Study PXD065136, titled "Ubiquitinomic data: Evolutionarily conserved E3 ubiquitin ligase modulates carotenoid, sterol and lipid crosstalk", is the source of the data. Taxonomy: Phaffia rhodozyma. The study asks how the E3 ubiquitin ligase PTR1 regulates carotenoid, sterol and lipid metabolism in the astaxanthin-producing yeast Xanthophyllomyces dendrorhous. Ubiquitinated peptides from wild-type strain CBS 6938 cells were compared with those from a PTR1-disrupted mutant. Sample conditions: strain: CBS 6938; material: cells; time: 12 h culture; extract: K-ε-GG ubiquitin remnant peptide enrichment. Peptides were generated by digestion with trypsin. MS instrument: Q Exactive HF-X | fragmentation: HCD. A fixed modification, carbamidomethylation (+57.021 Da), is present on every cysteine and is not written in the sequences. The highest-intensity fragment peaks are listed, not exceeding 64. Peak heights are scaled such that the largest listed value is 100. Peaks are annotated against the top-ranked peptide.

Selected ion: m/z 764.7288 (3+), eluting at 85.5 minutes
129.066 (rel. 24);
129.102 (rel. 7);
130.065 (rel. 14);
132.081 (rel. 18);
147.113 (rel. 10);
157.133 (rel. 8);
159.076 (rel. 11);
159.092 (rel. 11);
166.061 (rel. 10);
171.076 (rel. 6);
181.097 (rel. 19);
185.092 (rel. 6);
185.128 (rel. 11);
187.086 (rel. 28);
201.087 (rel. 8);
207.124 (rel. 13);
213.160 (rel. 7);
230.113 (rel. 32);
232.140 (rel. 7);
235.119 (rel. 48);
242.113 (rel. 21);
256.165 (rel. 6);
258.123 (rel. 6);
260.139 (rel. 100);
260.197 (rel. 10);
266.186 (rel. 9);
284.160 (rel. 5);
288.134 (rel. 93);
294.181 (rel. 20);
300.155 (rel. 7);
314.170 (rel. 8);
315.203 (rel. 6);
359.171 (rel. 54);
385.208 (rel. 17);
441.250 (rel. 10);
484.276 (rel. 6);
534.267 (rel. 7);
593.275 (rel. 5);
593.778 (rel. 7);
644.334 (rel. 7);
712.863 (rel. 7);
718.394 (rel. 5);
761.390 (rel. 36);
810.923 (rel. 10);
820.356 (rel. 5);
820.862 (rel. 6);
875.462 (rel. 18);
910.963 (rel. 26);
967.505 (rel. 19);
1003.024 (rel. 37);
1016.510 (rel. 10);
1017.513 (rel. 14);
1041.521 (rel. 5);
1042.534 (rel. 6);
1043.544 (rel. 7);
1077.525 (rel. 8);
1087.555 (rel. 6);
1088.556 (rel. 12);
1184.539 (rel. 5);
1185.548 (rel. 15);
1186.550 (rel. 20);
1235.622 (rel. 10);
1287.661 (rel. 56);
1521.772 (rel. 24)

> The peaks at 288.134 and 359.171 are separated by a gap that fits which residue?
Gap 71.037: alanine (A), residue mass 71.037.

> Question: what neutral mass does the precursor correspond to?
A neutral mass of 2291.165 Da follows from (m/z − 1.00728) × 3.

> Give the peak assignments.
y1 = 147.113; y2 = 260.197; y8 = 875.462; y10 = 1077.525; y12 = 1287.661; y12 2+ = 644.334; y13 2+ = 712.863; y14 = 1521.772; y14 2+ = 761.390; y15 2+ = 810.923; y17 2+ = 910.963; y18 2+ = 967.505; y19 2+ = 1003.024; b2 = 288.134; b3 = 359.171; y1-H2O = 129.102; y20-NH3 2+ = 1087.555; a2 = 260.139; int AI-CO = 157.133; int SA = 159.076; int AI = 185.128; int AE = 201.087; int PH-CO = 207.124; int PH = 235.119; int AIA = 256.165; int WA = 258.123; int AEV = 300.155; int IAE = 314.170; int AIAE = 385.208; immonium W = 159.092

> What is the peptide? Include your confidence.
TWAIAEVPHPLSDLPCSSALK (confident)

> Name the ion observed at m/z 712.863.
m/z 712.863 is identified as y13 2+, representing the last 13 residues (HPLSDLPCSSALK), charge 2+.

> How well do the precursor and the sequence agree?
The mass error is +1.1 ppm, as the calculated m/z is 764.7279.